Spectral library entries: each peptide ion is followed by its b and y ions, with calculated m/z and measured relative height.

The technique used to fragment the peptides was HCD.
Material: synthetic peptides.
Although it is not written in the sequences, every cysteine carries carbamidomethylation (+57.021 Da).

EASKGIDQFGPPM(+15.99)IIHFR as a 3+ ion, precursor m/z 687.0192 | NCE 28
175.119	7	y1
201.087	3	b2
230.127	6	y3^2+
286.669	4	y4^2+
322.187	14	y2
343.211	1	y5^2+
415.206	3	b8^2+
416.214	1	b4
459.246	24	y3
465.255	13	y7^2+
488.740	1	b9^2+
513.781	100	y8^2+
517.251	4	b10^2+
542.292	46	y9^2+
565.777	2	b11^2+
572.330	15	y4
586.320	6	b6
614.304	2	b12^2+
615.826	8	y10^2+
679.856	5	y11^2+
685.414	13	y5
701.346	9	b7
737.369	2	y12^2+
793.911	1	y13^2+
822.422	11	y14^2+
829.405	14	b8
832.450	8	y6
869.435	5	b16^2+
886.469	5	y15^2+
929.503	59	y7
929.985	5	y16^2+
976.473	7	b9
1026.555	20	y8
1033.495	26	b10
1083.577	18	y9
1230.645	2	y10

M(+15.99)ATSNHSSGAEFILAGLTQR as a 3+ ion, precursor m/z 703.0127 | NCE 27
175.119	4	y1
219.080	5	b2
303.178	4	y2
379.730	5	y7^2+
404.225	13	y3
445.177	1	b9^2+
480.696	7	b10^2+
517.309	13	y4
545.217	57	b11^2+
574.327	100	y10^2+
574.331	100	y5
618.751	95	b12^2+
645.368	93	y6
658.261	1	b6
675.293	44	b13^2+
731.835	13	b14^2+
758.452	79	y7
767.354	5	b15^2+
795.865	4	b16^2+
832.325	1	b8
871.536	16	y8
894.455	1	y17^2+
944.979	5	y18^2+
960.384	5	b10
1018.604	7	y9
1089.427	34	b11
1236.495	35	b12
1349.579	14	b13

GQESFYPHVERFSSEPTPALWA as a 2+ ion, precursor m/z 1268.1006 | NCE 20
276.134	4	y2
557.308	32	y5
712.294	13	b6
755.409	37	y7
884.451	4	y8
912.457	10	y16^2+
946.405	6	b8
989.950	10	b17^2+
993.989	10	y17^2+
1038.477	5	b18^2+
1045.474	7	b9
1058.515	6	y10
1073.995	32	b19^2+
1111.039	8	y19^2+
1130.537	100	b20^2+
1174.516	7	b10
1175.561	8	y20^2+
1205.584	6	y11
1223.577	97	b21^2+
1361.685	6	y12
1490.727	6	y13
1589.796	6	y14
1780.792	18	b15
1823.907	21	y16
1978.893	11	b17

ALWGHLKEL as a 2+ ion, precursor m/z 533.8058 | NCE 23
132.102	15	y1
185.128	38	b2
261.145	19	y2
371.208	10	b3
389.239	11	y3
403.737	9	b7^2+
441.745	100	y7^2+
468.259	62	b8^2+
498.287	25	y8^2+
502.324	14	y4
565.288	13	b5
639.382	14	y5
678.372	19	b6
696.404	37	y6
806.467	36	b7
882.483	60	y7
935.510	9	b8

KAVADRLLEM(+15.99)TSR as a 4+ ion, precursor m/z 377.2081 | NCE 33
175.119	84	y1
182.103	1	y3^2+
200.139	8	b2
255.621	1	y4^2+
262.151	100	y2
299.208	6	b3
321.190	25	b6^2+
363.199	51	y3
377.732	35	b7^2+
434.274	22	b8^2+
498.795	19	b9^2+
510.234	5	y4
572.313	23	b10^2+
754.457	2	b7

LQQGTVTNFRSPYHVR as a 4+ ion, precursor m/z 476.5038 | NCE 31
175.119	11	y1
206.127	4	y3^2+
242.150	20	b2
274.187	4	y2
370.208	1	b3
411.246	8	y3
426.223	8	y10^3+
457.751	3	y7^2+
459.246	5	y11^3+
492.928	1	y12^3+
528.278	2	b5
531.286	13	y8^2+
543.943	4	b14^3+
574.310	1	y4
588.307	37	y9^2+
638.831	100	y10^2+
671.362	5	y5
688.365	34	y11^2+
738.889	14	y12^2+
758.394	6	y6
767.400	25	y13^2+

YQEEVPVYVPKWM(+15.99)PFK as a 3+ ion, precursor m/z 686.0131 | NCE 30
147.113	5	y1
292.129	50	b2
294.181	2	y2
391.234	13	y3
421.172	8	b3
475.252	19	y7^2+
524.786	2	y8^2+
538.269	3	y4
550.214	5	b4
606.318	7	y9^2+
649.283	5	b5
655.852	3	y10^2+
704.378	100	y11^2+
724.349	6	y5
753.913	12	y12^2+
818.434	7	y13^2+
845.404	6	b7
852.444	2	y6
882.955	29	y14^2+
946.984	1	y15^2+
949.496	63	y7
1008.467	4	b8
1048.565	15	y8
1211.628	14	y9
1407.749	18	y11

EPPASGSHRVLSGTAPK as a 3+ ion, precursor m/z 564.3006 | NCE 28
147.113	6	y1
227.103	3	b2
244.166	13	y2
315.203	2	y3
464.782	1	y9^2+
533.312	3	y10^2+
560.304	4	y6
576.828	2	y11^2+
605.339	18	y12^2+
648.855	33	y13^2+
684.373	22	y14^2+
732.900	100	y15^2+
772.894	2	b16^2+
781.426	2	y16^2+

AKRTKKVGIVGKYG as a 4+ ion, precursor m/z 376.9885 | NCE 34
200.139	6	b2
239.103	45	y2
262.147	10	y5^2+
290.527	4	b8^3+
293.195	5	b5^2+
328.222	4	b9^3+
356.240	8	b3
357.243	21	b6^2+
367.198	23	y3
406.777	21	b7^2+
424.219	100	y4
435.288	55	b8^2+
457.288	3	b4
478.637	3	y13^3+
491.830	74	b9^2+
523.287	29	y5
541.364	4	b10^2+
585.383	17	b5
713.478	17	b6
812.547	7	b7
869.568	6	b8

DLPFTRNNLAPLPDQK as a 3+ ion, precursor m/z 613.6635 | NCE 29
147.113	7	y1
229.118	14	b2
275.171	15	y2
326.171	3	b3
349.198	17	y6^2+
384.716	4	y7^2+
479.741	7	b8^2+
487.251	57	y4
536.283	8	b9^2+
571.801	2	b10^2+
600.335	7	y5
683.875	9	y12^2+
697.388	100	y6
757.410	12	y13^2+
768.425	18	y7
805.936	60	y14^2+
844.431	6	b7
958.474	12	b8
1071.558	2	b9
1142.595	8	b10

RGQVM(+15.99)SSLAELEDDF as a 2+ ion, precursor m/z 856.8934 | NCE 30
166.086	28	y1
281.113	27	y2
342.188	4	b3
396.140	7	y3
438.224	12	b8^2+
441.257	10	b4
473.742	24	b9^2+
525.183	10	y4
538.264	24	b10^2+
588.292	16	b5
594.806	5	b11^2+
638.267	6	y5
675.324	9	b6
762.356	17	b7
875.440	46	b8
946.477	53	b9
1075.520	100	b10
1188.604	31	b11
1317.647	17	b12
1432.674	6	b13

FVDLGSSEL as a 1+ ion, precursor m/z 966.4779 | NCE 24
247.144	6	b2
348.177	7	y3
362.171	46	b3
435.209	6	y4
475.255	35	b4
492.230	35	y5
532.277	39	b5
605.314	53	y6
619.309	56	b6
706.341	44	b7
720.341	56	y7
835.383	100	b8

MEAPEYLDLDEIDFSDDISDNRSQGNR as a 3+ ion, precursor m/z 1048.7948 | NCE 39
175.119	57	y1
261.090	93	b2
289.162	6	y2
332.127	25	b3
346.183	18	y3
416.213	91	y7^2+
473.726	4	y8^2+
474.242	16	y4
517.242	9	y9^2+
561.274	34	y5
573.784	100	y10^2+
631.298	55	y11^2+
717.375	5	y6
732.327	8	y13^2+
805.861	69	y14^2+
831.418	32	y7
863.375	9	y15^2+
919.917	10	y16^2+
984.438	22	y17^2+
1033.477	6	y9
1041.952	7	y18^2+
1098.494	15	y19^2+
1146.561	8	y10
1156.007	10	y20^2+
1212.549	4	y21^2+
1294.081	6	y22^2+